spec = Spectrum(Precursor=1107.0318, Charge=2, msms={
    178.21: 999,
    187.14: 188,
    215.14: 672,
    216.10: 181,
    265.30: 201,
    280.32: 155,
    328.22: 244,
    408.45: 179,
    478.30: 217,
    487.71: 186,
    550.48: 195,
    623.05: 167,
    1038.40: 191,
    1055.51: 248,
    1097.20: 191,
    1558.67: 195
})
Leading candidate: TLLSQLQDDGSSSNDSSFALK
Estimated confidence: weak, 60%
Peak assignments: y4+ = 478.30 | y10+ = 1055.51 | b2+ = 215.14 | b3+ = 328.22 | a2+ = 187.14

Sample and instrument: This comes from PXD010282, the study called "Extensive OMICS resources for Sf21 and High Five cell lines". The study's record names Spodoptera frugiperda and Trichoplusia ni. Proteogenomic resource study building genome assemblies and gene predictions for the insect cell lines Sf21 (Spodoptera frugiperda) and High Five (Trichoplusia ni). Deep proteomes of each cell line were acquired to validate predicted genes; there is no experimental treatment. Protease: trypsin. Multiply charged fragments may be listed at their singly charged m/z, since the data were charge-deconvoluted.